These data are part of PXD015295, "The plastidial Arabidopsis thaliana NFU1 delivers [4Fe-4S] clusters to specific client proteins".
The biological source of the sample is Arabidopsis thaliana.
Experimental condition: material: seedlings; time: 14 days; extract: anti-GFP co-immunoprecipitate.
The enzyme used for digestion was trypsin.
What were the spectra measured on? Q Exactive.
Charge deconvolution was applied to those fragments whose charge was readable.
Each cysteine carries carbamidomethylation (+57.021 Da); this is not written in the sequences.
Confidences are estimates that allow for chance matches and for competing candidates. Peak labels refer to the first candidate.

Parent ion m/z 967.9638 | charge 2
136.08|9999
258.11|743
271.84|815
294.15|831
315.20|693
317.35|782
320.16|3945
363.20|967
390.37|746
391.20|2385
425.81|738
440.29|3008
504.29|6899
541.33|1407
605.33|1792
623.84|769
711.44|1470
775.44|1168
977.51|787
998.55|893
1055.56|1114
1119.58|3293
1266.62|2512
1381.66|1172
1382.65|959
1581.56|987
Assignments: 294.15 y2 +M[Oxidation]K | 504.29 y4 +PL | 605.33 y5 +T | 775.44 y7 +GL | 1119.58 y11 | 1266.62 y12 +F | 1381.66 y13 +D | 320.16 b3 +GVY | 391.20 b4 +A | 440.29 y4-CH4SO | 541.33 y5-CH4SO | 711.44 y7-CH4SO | 998.55 y10-CH4SO | 363.20 a4 | 136.08 immonium Y
Peptide: GVYAYDFGDTAGLTPLM[Oxidation]K 0.99
Formula: C88H131N19O28S
Calculated mass: 1933.9132 Da
Share of listed intensity explained: 82%
Bonds covered: 9 of 17
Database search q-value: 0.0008
Precursor neutral mass: 1933.913 Da